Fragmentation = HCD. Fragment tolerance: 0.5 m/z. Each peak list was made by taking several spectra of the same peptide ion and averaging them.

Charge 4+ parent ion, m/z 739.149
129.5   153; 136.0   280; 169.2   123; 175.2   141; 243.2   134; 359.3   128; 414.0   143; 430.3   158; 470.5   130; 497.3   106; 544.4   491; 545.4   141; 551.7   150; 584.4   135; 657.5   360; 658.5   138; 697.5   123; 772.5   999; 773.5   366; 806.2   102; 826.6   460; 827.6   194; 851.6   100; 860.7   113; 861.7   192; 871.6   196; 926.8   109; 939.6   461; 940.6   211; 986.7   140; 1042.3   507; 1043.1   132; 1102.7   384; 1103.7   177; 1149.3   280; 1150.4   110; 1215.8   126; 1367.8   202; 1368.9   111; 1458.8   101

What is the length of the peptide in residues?
26 residues.

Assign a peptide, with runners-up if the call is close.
{"GRQEILELYLQDKPVANDVDINAIAR": 0.99}

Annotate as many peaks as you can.
y(1) (175.2), y(3) (359.3), b(7)^2 (414.0), y(4) (430.3), b(8)^2 (470.5), y(5) (544.4), y(5)+i (545.4), b(5) (584.4), y(6) (657.5), y(6)+i (658.5), b(6) (697.5), y(7) (772.5), y(7)+i (773.5), y(15)^2 (806.2), b(7) (826.6), b(7)+i (827.6), y(8) (871.6), y(17)^2 (926.8), b(8) (939.6), b(8)+i (940.6), y(9) (986.7), b(18)^2 (1042.3), b(9) (1102.7), b(9)+i (1103.7), b(20)^2 (1149.3), b(10) (1215.8), y(13) (1367.8), y(13)+i (1368.9), b(12) (1458.8)

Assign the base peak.
m/z 772.5 is labelled y(7), which refers to the last 7 residues (DINAIAR), charge 1+.

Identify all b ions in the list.
b5, b6, b7, b8, b9, b10, b12, b18 and b20.

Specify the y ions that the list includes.
y1, y3, y4, y5, y6, y7, y8, y9, y13, y15 and y17.

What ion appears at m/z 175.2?
The identity of the m/z 175.2 peak is y(1): the last residue (R), charge 1+.